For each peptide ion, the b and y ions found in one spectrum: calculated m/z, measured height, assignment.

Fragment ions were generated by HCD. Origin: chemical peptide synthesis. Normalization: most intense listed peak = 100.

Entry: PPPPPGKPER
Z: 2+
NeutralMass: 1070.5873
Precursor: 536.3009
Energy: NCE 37
mz_values: [390.722,877.489,439.248,780.436,487.775,683.383,342.195,195.113,974.542,175.119,401.214,586.331,529.309]
intensity_values: [100,88,66,53,49,43,34,27,13,10,7,7,1]
annotation: ["y7++","y8+","y8++","y7+","y9++","y6+","y6++","b2+","y9+","y1+","y3+","y5+","y4+"]

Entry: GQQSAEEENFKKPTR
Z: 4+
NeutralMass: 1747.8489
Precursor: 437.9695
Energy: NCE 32
mz_values: [373.219,574.807,501.314,639.328,186.087,510.285,445.764,629.409,674.846,175.119,718.362,276.167,388.742,776.478,890.521,187.113,401.178,314.146,315.208,1019.563]
intensity_values: [100,78,51,51,39,38,36,25,22,16,16,12,12,9,8,7,6,5,5,3]
annotation: ["y3+","y9++","y4+","y10++","b2+","y8++","y7++","y5+","y11++","y1+","y12++","y2+","y6++","y6+","y7+","y3++","b4+","b3+","y5++","y8+"]

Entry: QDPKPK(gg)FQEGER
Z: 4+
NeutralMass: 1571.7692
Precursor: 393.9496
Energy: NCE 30
mz_values: [361.183,490.226,175.119,244.093,552.775,304.162,618.284,566.293,765.353,478.253,469.241,616.823,181.095,443.902,1007.490]
intensity_values: [100,56,35,25,22,16,15,14,10,6,5,4,3,3,2]
annotation: ["y3+","y4+","y1+","b2+","y8++","y2+","y5+","b5+","y6+","b7++","b4+","y9++","y3++","y10+++","y7+"]

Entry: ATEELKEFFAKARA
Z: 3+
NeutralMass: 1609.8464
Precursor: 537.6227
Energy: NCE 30
mz_values: [719.888,173.092,655.367,590.846,516.325,534.303,770.412,445.288,663.394,939.505,810.462,258.666,317.193,405.735,801.399,470.256,332.200,948.467,302.135]
intensity_values: [100,66,44,37,30,30,27,23,23,20,16,12,12,12,12,10,9,9,7]
annotation: ["y12++","b2+","y11++","y10++","y5+","y9++","y13++","y4+","y6+","y8+","y7+","y5++","y3+","y7++","b7+","y8++","y6++","b8+","b3+"]